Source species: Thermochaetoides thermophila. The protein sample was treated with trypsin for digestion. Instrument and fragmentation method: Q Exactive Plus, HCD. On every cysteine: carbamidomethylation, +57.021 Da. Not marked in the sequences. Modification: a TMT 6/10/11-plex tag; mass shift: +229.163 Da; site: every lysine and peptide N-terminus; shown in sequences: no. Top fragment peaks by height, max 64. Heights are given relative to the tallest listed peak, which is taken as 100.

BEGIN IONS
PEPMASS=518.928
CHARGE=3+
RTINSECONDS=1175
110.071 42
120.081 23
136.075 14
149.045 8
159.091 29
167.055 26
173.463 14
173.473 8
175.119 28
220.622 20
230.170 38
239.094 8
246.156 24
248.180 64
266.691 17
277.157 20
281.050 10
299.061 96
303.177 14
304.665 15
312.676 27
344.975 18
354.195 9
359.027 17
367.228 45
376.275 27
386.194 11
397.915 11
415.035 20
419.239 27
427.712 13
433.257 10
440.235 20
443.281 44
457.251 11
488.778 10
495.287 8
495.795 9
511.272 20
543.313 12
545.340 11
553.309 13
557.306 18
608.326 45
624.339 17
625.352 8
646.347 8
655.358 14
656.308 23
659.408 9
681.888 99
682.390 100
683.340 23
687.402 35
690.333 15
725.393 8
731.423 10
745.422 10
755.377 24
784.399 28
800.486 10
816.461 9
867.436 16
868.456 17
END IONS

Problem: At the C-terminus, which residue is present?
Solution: That is arginine (R).

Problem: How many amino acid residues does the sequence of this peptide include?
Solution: Length: 10 residues.

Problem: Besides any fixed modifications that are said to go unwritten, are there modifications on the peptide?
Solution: Yes, the peptide carries oxidation on M4.

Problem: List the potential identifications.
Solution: HWAM(ox)TYTPFR
Confidence in the match: 99%

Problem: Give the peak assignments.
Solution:
m/z 110.071: H immonium
m/z 120.081: F immonium
m/z 136.075: Y immonium
m/z 159.091: W immonium
m/z 175.119: y1
m/z 230.170: tag ion
m/z 277.157: b2++
m/z 312.676: b3++
m/z 367.228: b1
m/z 386.194: b4++
m/z 419.239: y3
m/z 427.712: b5-H2O++
m/z 553.309: b2
m/z 624.339: b3
m/z 784.399: y6
m/z 867.436: y7-CH4SO

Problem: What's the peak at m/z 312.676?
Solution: For m/z 312.676, the assignment is b3++: the first 3 residues (HWA), charge 2+.

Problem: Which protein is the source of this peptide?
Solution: Probable beta-glucosidase btgE (CTHT_0059730, G0SEU4, Chaetomium thermophilum), residues 290 to 299.

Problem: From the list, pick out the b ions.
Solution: b1, b2, b3 and b4.